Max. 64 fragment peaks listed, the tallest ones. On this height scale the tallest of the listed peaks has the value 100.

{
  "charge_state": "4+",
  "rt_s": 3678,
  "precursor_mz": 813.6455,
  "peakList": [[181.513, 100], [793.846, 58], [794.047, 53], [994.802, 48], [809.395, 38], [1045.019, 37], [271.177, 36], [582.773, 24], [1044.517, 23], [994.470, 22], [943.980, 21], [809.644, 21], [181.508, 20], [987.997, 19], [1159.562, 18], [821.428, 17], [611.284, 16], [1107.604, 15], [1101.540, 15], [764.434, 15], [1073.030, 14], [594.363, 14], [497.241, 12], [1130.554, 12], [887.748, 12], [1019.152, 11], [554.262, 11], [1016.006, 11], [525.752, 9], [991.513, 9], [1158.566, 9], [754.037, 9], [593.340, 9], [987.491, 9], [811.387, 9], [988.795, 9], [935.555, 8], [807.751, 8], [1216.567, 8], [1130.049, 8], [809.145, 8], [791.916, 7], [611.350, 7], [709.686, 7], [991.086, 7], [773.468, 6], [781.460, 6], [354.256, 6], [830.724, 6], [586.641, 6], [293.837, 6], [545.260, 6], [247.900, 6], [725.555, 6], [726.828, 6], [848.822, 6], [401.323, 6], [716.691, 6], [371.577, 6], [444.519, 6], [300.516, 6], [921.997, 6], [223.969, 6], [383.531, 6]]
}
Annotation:
  594.36 y5
  935.56 y8 +LLD
  1107.60 y10 +GD
  943.98 y17++
  987.49 y18++ +S
  1016.01 y19++ +G
  1044.52 y20++ +G
  1073.03 y21++ +G
  1101.54 y22++ +G
  1130.05 y23++ +G
  1158.57 y24++ +G
  994.47 y33+++
  271.18 b3 +KAA
  593.34 b7
  821.43 b11
  497.24 b13++ +DG
  525.75 b14++ +G
  554.26 b15++ +G
  582.77 b16++ +G
  611.28 b17++ +G
  545.26 b15-H2O++
  809.15 prec-H2O++++
  809.40 prec-NH3++++
  809.64 prec-NH3++++ M+1
  988.00 y18++ M+1
  994.80 y33+++ M+1
  1045.02 y20++ M+1
  1130.55 y23++ M+1
Best candidate: KAAPGPAGGGGDGGGGGGSGGFEEFLGDLLDGVYKK
P(correct): 90%
Modifications: none
Formula: C142H215N39O49
Calculated monoisotopic mass: 3250.5531 Da
Precursor mass error: -0.1 ppm
Share of listed intensity explained: 51%
Source protein: Uncharacterized protein (CHLRE_14g611100v5, A0A2K3CX87)
Protein's organism: Chlamydomonas reinhardtii
Neutral mass: 3250.553 Da
Order taken from the database: K1-A3, P4-A7, G20-L26, G27-D28, L29-D31, G32-K36

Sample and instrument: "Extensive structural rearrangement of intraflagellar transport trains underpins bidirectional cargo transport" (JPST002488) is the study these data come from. Organism(s): Chlamydomonas reinhardtii. Sample conditions: strain: CC-4422 (dhc1b-3, mt+); genotype: dhc1b-3 temperature-sensitive dynein-2 heavy chain mutant; material: cilia; treatment: 34 °C for 10 hours, in situ DSSO cross-linking; medium: Tris-acetate-phosphate (TAP); extract: DSSO cross-linked peptides, size exclusion chromatography fraction; fraction: SEC A4. Cleaved with trypsin. These spectra were measured on Orbitrap Eclipse.